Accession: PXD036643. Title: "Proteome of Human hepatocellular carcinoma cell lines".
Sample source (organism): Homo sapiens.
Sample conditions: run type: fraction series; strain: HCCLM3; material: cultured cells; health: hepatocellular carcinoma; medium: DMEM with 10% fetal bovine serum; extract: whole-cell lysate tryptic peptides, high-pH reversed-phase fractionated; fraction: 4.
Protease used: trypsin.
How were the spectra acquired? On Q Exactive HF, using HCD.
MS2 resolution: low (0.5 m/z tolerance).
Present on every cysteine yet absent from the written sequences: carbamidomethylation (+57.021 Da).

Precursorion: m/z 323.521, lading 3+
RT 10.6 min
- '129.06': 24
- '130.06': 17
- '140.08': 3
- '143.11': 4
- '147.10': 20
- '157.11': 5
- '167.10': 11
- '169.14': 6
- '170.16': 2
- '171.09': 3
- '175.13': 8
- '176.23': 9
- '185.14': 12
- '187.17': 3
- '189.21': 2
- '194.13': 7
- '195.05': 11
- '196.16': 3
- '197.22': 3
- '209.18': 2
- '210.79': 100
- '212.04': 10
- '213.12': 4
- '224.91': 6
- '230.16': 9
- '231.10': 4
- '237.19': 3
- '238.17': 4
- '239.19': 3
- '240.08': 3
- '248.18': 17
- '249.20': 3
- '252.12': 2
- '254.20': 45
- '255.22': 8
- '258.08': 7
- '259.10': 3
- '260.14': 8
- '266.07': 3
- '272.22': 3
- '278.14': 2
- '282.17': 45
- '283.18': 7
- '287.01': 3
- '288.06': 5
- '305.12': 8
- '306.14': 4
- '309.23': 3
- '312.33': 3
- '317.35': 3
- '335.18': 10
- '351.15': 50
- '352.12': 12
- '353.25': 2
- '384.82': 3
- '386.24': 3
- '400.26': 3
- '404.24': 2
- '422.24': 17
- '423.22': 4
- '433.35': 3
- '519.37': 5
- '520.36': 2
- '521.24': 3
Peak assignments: 147.10 -> y1, 248.18 -> y2, 335.18 -> y3, 422.24 -> y4, 212.04 -> y4++, 521.24 -> y5, 254.20 -> b2, 351.15 -> b3, 176.23 -> b3++, 129.06 -> y1-H2O, 230.16 -> y2-H2O, 352.12 -> b3 13C, 423.22 -> y4 13C
Matches:
1. PRPPVSSTK	99%
Formula: C42H73N13O13
Monoisotopic mass: 967.5451 Da
Matched intensity: 38%
Measured neutral mass: 967.541 Da
Residues the ladder does not order: P1-R2